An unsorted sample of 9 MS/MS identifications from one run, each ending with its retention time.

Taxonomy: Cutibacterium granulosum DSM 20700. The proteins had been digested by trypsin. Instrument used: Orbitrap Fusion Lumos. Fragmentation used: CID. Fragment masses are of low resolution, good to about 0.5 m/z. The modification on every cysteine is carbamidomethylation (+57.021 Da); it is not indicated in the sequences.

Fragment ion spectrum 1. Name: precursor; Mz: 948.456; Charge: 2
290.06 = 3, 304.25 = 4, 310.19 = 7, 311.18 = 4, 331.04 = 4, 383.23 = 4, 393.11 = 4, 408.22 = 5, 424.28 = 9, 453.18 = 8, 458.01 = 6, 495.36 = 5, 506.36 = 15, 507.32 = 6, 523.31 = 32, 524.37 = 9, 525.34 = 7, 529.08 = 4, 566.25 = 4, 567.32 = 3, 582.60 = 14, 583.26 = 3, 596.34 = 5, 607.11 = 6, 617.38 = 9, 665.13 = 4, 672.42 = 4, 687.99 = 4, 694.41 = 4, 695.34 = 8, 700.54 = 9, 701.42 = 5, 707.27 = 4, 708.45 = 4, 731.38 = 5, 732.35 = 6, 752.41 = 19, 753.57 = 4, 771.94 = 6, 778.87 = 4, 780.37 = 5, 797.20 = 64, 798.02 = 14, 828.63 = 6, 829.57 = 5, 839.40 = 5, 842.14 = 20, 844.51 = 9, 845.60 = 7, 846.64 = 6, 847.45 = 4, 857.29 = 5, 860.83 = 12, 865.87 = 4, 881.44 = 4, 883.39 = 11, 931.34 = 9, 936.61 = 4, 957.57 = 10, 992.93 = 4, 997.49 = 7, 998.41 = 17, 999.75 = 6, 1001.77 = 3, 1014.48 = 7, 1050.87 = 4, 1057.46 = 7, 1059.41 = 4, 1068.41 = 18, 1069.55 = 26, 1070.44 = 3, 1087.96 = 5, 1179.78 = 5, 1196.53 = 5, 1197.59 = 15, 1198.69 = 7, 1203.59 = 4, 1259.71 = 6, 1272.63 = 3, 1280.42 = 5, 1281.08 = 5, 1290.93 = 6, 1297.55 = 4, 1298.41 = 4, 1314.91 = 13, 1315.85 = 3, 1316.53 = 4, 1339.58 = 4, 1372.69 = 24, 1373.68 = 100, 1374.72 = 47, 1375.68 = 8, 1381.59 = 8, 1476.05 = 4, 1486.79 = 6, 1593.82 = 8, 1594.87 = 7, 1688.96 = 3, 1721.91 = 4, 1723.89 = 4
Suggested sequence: FGVPDALQANMGIEYDR
Match probability: 0.99
Fragment annotation: 304.25 = b3, 383.23 = b4-H2O, 453.18 = y3, 582.60 = y4, 672.42 = a7, 695.34 = y5, 700.54 = b7, 701.42 = b7 M+1, 752.41 = y6, 753.57 = y6 M+1, 797.20 = y14++, 828.63 = b8, 881.44 = b9-H2O, 883.39 = y7, 997.49 = y8, 1068.41 = y9, 1196.53 = y10, 1314.91 = b13, 1315.85 = b13 M+1, 1721.91 = b16
Elution time: 66.9 minutes

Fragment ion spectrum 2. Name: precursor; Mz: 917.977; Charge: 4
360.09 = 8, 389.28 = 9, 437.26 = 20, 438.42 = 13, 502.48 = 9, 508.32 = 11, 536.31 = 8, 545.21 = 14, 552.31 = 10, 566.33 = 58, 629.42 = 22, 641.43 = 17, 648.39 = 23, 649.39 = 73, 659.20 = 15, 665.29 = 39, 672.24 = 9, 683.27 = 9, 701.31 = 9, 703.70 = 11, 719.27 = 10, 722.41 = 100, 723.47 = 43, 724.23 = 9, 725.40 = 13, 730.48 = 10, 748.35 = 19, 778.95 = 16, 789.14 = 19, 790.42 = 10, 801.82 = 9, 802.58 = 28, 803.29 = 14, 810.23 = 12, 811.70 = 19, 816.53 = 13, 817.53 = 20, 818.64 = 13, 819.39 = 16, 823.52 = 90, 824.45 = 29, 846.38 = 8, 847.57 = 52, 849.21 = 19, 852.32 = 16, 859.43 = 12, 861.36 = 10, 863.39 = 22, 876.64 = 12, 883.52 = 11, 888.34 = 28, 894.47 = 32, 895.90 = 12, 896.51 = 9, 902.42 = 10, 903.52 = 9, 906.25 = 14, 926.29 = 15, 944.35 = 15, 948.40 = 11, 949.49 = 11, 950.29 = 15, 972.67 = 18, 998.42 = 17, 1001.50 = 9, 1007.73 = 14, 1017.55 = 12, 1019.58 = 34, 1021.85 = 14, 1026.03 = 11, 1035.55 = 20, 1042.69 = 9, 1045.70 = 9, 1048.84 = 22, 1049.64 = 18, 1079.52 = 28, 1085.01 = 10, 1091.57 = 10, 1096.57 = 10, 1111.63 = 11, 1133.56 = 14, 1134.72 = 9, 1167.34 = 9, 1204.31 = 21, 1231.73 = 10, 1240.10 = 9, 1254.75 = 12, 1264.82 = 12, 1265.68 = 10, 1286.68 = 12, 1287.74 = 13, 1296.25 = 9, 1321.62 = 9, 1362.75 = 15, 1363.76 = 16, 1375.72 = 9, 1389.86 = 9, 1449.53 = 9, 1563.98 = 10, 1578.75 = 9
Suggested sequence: NARPIVVDATVYHNAGAGDVAELAWAIATGVEYVR
Match probability: 0.99
Fragment annotation: 437.26 = y3, 552.31 = b5, 566.33 = y4, 648.39 = y5-NH3, 665.29 = y5, 722.41 = y6, 723.47 = y6 M+1, 823.52 = y7, 824.45 = y7 M+1, 847.57 = b8-H2O, 894.47 = y8, 1019.58 = b10-H2O, 1264.82 = y11, 1265.68 = y11 M+1, 1296.25 = b25++
Elution time: 83.0 minutes

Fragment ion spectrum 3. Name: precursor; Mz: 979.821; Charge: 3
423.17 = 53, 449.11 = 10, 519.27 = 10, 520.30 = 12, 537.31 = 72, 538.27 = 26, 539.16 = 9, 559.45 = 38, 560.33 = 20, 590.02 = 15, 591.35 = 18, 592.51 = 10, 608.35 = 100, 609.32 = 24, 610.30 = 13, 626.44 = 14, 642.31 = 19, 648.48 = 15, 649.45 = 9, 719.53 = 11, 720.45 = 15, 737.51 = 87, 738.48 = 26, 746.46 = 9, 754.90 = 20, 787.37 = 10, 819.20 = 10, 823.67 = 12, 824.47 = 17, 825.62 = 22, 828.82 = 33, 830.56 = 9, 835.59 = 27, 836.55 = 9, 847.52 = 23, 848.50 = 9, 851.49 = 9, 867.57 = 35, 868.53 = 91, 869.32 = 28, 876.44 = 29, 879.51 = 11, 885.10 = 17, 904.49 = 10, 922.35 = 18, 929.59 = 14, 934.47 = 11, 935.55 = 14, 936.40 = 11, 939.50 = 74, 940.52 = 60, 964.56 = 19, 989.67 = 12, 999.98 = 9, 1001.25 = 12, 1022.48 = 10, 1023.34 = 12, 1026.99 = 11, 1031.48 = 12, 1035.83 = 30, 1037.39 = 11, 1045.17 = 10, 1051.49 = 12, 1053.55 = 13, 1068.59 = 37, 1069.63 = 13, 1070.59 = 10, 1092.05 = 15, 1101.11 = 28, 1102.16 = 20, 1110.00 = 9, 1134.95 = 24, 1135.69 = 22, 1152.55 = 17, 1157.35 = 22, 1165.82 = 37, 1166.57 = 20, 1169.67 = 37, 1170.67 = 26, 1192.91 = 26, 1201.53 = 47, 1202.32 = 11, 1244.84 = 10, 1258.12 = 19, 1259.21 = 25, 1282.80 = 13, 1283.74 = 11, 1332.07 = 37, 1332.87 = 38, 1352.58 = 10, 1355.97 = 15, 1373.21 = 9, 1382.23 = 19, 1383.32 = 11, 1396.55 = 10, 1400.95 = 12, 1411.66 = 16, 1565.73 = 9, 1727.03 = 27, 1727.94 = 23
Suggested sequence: RQDLIQIWTEATAELTEAMEANFTR
Match probability: 0.99
Fragment annotation: 423.17 = y3, 520.30 = y4-NH3, 537.31 = y4, 538.27 = y4 M+1, 591.35 = y5-NH3, 608.35 = y5, 609.32 = y5 M+1, 626.44 = b5, 737.51 = y6, 738.48 = y6 M+1, 828.82 = b14++, 867.57 = b7, 868.53 = y7, 885.10 = b15++, 935.55 = b16++, 939.50 = y8, 999.98 = b17++, 1035.83 = b18++ or y18++, 1051.49 = y9-NH3, 1053.55 = b8, 1068.59 = y9, 1069.63 = y9 M+1, 1101.11 = b19++, 1152.55 = y10-NH3, 1165.82 = b20++, 1169.67 = y10, 1170.67 = y10 M+1, 1201.53 = b21++, 1258.12 = b22++, 1282.80 = y11, 1332.07 = b23++, 1382.23 = b24++ or y24-H2O++, 1411.66 = y12
Elution time: 81.6 minutes

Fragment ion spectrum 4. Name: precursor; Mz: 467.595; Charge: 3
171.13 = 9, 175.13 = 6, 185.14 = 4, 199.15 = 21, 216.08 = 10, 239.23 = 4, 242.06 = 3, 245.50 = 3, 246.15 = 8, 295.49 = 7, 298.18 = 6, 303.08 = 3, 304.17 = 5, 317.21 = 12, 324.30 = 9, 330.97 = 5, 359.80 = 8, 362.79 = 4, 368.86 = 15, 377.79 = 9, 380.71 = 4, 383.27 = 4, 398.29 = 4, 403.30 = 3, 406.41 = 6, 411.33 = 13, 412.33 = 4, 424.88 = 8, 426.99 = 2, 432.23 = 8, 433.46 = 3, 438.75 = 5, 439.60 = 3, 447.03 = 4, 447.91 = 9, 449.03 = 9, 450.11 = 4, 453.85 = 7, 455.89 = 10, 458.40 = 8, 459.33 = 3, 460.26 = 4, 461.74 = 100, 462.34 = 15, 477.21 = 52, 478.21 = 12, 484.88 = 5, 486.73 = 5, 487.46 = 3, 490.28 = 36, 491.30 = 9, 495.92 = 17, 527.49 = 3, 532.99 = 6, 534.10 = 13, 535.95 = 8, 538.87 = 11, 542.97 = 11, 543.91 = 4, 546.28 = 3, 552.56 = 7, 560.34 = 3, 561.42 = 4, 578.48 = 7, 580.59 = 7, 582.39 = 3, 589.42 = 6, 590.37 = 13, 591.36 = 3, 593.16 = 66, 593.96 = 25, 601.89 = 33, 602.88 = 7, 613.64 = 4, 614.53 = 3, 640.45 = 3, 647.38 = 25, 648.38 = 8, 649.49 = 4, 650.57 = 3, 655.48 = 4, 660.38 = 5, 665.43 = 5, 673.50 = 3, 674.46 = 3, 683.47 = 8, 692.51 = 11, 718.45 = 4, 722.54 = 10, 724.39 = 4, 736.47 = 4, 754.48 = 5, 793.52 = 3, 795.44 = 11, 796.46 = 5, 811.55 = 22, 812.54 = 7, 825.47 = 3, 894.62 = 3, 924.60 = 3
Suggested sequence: VVVLGGGTAGLCAAR
Match probability: 0.99
Fragment annotation: 171.13 = a2, 175.13 = y1, 199.15 = b2, 246.15 = y2, 298.18 = b3, 317.21 = y3, 324.30 = y6++, 359.80 = y7++, 368.86 = b9-H2O++, 377.79 = b9++, 411.33 = b4, 412.33 = b4 M+1, 438.75 = y9++, 458.40 = y10-H2O++, 461.74 = precursor-H2O+++, 477.21 = y4, 478.21 = y4 M+1, 495.92 = y11++, 542.97 = b12++, 582.39 = b7, 590.37 = y5, 591.36 = y5 M+1, 601.89 = y13++, 647.38 = y6, 648.38 = y6 M+1, 683.47 = b8, 718.45 = y7, 754.48 = b9, 811.55 = b10, 812.54 = b10 M+1, 924.60 = b11
Elution time: 42.1 minutes

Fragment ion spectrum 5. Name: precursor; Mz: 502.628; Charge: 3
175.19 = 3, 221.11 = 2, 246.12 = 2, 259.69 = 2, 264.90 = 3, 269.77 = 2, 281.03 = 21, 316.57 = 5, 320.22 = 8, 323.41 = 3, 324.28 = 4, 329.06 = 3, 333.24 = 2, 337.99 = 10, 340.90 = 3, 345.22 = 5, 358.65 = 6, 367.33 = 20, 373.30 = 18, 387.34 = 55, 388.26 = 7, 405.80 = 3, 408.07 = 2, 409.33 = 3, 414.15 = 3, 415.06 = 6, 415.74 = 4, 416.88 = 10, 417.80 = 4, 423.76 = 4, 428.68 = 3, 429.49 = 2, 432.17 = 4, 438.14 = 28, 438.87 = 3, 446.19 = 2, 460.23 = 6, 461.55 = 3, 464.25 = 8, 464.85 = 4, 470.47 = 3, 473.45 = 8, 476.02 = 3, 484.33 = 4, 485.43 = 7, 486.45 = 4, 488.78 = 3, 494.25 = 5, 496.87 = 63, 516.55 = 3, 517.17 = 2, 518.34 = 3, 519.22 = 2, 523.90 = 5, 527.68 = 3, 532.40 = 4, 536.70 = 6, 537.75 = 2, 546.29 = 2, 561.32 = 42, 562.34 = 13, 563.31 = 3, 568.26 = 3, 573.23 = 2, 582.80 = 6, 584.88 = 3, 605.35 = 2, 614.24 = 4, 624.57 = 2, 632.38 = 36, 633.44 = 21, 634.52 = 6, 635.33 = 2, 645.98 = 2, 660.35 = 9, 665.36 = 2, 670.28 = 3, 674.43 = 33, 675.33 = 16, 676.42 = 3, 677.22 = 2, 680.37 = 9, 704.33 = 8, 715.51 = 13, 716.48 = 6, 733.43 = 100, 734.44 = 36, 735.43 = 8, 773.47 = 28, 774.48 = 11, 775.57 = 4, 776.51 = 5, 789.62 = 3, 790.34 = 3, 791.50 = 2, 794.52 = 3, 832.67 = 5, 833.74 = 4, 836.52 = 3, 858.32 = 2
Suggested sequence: LRGAYLVTATDVVK
Match probability: 0.99
Fragment annotation: 246.12 = y2, 281.03 = b5++ or y5++, 337.99 = b6++, 345.22 = y3, 367.33 = y7++, 387.34 = b7++, 416.88 = y8++, 438.14 = b8++, 460.23 = y4, 464.25 = b9-H2O++ or y9-H2O++, 496.87 = precursor-H2O+++, 561.32 = y5 or b5, 632.38 = y6, 674.43 = b6, 675.33 = b6 M+1, 680.37 = b13++, 733.43 = y7, 734.44 = y7 M+1, 773.47 = b7, 774.48 = b7 M+1
Elution time: 40.2 minutes

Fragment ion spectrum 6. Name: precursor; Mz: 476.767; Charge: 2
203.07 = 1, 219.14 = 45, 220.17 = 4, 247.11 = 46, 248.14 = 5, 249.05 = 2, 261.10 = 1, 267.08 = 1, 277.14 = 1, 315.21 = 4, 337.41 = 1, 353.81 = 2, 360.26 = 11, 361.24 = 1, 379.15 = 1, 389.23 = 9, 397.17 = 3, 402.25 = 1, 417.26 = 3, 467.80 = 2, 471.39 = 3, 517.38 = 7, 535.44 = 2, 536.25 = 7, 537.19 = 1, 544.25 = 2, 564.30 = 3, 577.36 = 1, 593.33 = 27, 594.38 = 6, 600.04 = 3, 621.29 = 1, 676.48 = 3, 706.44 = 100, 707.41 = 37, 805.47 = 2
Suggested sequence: FVLGFGAGGK
Match probability: 0.99
Fragment annotation: 219.14 = a2, 247.11 = b2, 315.21 = y4-NH3, 360.26 = b3, 361.24 = b3 M+1, 389.23 = y5, 417.26 = b4, 467.80 = precursor-H2O++, 536.25 = y6, 537.19 = y6 M+1, 564.30 = b5, 593.33 = y7, 594.38 = y7 M+1, 706.44 = y8, 707.41 = y8 M+1
Elution time: 48.7 minutes

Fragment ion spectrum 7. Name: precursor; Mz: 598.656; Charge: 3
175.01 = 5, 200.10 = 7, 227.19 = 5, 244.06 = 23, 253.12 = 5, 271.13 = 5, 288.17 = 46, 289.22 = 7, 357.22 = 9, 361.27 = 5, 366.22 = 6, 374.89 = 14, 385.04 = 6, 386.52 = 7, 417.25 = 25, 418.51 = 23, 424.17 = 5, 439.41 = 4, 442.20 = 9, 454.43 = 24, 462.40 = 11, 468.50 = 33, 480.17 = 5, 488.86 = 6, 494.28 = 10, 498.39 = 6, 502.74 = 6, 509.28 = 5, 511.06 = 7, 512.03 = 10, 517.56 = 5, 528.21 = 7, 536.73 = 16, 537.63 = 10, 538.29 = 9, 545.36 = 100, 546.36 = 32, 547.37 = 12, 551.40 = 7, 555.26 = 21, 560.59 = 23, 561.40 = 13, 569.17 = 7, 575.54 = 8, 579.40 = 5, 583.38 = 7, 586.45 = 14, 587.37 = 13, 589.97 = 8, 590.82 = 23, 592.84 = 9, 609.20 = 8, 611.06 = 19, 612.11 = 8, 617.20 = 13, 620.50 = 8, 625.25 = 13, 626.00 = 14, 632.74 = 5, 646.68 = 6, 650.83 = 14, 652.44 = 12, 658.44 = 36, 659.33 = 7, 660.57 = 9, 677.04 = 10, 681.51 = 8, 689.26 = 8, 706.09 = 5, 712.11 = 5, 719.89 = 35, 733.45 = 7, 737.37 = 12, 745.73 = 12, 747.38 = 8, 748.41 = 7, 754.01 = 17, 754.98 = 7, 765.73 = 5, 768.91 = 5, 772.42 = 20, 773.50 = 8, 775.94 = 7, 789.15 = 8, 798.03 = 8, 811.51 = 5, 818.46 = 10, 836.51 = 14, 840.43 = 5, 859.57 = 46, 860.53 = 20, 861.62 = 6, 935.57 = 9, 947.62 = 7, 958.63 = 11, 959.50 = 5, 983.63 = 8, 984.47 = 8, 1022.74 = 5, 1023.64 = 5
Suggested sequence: DQLHDKVVSNIQEIR
Match probability: 0.99
Fragment annotation: 244.06 = b2, 288.17 = y2, 357.22 = b3, 417.25 = y3, 468.50 = b8++, 494.28 = b4, 512.03 = b9++, 545.36 = y4, 546.36 = y4 M+1, 609.20 = b5, 625.25 = b11++, 650.83 = y11++, 658.44 = y5, 659.33 = y5 M+1, 719.89 = y12++, 737.37 = b6, 754.01 = b13++, 772.42 = y6, 773.50 = y6 M+1, 775.94 = y13++, 818.46 = b7-H2O, 836.51 = b7, 859.57 = y7, 860.53 = y7 M+1, 935.57 = b8, 958.63 = y8, 959.50 = y8 M+1
Elution time: 36.0 minutes

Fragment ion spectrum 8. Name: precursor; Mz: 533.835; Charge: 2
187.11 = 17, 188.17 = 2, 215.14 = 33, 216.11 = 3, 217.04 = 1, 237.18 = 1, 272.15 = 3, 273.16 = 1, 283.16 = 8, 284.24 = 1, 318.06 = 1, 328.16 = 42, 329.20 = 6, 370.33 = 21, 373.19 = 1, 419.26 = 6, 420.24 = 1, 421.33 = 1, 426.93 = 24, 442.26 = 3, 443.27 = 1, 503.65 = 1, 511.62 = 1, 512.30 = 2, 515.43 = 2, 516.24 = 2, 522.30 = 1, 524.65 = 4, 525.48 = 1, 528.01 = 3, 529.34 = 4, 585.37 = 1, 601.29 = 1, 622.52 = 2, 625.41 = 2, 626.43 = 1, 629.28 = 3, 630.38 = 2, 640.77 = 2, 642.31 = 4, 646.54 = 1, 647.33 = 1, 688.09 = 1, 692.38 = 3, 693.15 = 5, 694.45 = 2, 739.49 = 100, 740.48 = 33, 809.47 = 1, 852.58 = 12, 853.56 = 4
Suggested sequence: TLLPLSPVAR
Match probability: 0.99
Fragment annotation: 187.11 = a2, 215.14 = b2, 328.16 = b3, 370.33 = y7++, 426.93 = y8++, 442.26 = y4, 443.27 = y4 M+1, 529.34 = y5, 642.31 = y6, 694.45 = a7, 739.49 = y7, 740.48 = y7 M+1, 852.58 = y8, 853.56 = y8 M+1
Elution time: 50.3 minutes

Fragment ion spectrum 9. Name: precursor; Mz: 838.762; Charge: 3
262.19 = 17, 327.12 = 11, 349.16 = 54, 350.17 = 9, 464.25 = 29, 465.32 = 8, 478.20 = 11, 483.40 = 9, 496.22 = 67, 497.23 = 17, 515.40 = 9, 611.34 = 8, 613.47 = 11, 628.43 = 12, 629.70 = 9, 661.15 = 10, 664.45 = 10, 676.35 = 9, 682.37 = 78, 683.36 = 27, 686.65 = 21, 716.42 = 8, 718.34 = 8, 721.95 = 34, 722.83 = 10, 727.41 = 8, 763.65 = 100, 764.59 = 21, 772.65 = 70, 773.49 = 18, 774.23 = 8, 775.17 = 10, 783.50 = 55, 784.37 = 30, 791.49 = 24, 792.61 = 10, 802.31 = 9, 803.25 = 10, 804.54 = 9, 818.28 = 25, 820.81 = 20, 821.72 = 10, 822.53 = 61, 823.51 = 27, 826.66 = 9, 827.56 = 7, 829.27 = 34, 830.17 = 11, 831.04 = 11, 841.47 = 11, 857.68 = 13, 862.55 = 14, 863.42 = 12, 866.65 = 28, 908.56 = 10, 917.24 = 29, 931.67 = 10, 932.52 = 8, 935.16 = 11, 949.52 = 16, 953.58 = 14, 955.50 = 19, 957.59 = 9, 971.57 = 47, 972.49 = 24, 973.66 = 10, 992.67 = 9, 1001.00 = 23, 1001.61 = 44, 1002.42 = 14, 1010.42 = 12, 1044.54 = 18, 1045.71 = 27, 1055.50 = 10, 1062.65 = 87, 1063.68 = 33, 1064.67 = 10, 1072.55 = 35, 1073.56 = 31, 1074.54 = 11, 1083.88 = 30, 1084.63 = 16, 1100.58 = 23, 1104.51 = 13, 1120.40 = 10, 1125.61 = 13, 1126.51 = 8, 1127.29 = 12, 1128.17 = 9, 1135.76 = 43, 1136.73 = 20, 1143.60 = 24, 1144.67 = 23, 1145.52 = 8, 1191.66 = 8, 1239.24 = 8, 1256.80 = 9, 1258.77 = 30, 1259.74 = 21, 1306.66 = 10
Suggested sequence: LIASENYASLPVLATMGTWFSDK
Match probability: 0.99
Fragment annotation: 262.19 = y2, 349.16 = y3, 350.17 = y3 M+1, 496.22 = y4, 497.23 = y4 M+1, 611.34 = b6-NH3, 628.43 = b6, 682.37 = y5, 683.36 = y5 M+1, 686.65 = b13++, 721.95 = b14++, 763.65 = b15-H2O++, 772.65 = b15++, 783.50 = y6 or y14++, 791.49 = b7, 792.61 = b7 M+1, 829.27 = b16-H2O++, 862.55 = b8 or y16++, 866.65 = b17++, 917.24 = b18++, 949.52 = b9, 971.57 = y8, 972.49 = y8 M+1, 1001.00 = y18++ or b19-H2O++, 1055.50 = y9-NH3, 1062.65 = b10, 1063.68 = b10 M+1, 1072.55 = y9, 1083.88 = b20++, 1125.61 = y10-H2O, 1126.51 = y10-H2O M+1, 1127.29 = b21++, 1143.60 = y10, 1258.77 = b12, 1259.74 = b12 M+1
Elution time: 79.1 minutes